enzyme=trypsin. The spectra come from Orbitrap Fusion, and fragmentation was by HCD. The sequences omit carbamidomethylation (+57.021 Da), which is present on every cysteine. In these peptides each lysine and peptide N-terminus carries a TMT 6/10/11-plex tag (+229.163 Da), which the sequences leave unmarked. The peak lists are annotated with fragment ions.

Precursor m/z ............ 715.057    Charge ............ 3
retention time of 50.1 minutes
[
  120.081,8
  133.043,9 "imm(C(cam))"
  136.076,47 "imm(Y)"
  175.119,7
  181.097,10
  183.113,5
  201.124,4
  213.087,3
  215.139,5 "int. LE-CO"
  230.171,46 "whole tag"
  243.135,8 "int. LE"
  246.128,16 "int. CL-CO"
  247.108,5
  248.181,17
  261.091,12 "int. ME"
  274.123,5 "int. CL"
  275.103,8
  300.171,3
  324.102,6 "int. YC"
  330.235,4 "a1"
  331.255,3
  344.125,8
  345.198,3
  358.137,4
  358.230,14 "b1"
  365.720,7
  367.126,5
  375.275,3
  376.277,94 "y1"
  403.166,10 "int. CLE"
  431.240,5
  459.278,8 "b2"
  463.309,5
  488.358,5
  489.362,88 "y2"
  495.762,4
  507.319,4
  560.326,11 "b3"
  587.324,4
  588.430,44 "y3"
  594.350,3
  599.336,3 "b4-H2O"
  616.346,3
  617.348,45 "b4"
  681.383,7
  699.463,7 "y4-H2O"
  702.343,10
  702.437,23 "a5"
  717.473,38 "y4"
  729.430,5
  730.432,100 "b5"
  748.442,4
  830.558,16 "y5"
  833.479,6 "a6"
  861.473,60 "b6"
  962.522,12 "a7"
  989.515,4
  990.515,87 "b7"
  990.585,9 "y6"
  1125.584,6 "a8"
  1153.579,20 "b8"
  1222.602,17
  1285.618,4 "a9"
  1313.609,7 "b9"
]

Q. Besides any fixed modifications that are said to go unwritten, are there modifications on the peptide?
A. The answer is no.

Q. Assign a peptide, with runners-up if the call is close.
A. QTTGLMEYCLEVIK
Conf.: 99%

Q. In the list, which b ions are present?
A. b1, b2, b3, b4, b5, b6, b7, b8 and b9.

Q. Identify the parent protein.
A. E3 ubiquitin-protein ligase TRIM9 (Trim9, Q91ZY8), residues 362 to 375.

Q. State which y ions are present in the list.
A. y1, y2, y3, y4, y5 and y6.

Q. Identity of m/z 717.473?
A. m/z 717.473 is assigned as y4, that is, the last 4 residues (EVIK), charge 1+.